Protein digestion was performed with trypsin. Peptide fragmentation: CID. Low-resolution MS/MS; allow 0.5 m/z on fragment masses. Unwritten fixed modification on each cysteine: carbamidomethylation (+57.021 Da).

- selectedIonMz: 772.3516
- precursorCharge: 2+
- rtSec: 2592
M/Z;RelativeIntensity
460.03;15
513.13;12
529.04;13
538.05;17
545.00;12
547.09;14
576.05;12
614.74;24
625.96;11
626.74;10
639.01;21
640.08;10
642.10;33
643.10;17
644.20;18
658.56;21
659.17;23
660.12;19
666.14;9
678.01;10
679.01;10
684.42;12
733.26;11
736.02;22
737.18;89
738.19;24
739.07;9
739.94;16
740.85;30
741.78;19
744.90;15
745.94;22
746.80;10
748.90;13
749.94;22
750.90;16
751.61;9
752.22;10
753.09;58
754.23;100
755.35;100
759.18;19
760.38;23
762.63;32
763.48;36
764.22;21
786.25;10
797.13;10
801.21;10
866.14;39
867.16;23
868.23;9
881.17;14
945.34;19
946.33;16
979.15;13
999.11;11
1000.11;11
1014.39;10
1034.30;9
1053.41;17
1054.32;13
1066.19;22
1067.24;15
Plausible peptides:
#1 EGYQSLLNTDM(+15.99)EK | high, 99%
Modified residues: oxidation on M11; Chemical formula: C64H102N16O26S; Precursor error: +0.9 ppm; Intensity explained: 22%; Backbone bonds with an ion: 6 of 12; Neutral mass: 1542.689 Da; Order taken from the database: E1-Q4, D10-K13
Peaks accounted for: b4-H2O 460.03 | y4 538.05 | b5-H2O 547.09 | y5 639.01 | y5 iso1 640.08 | b6 678.01 | y6 753.09 | p-H2O(2+) 763.48 | y7 866.14 | y7 iso1 867.16 | y8 979.15 | y9 1066.19 | y9 iso1 1067.24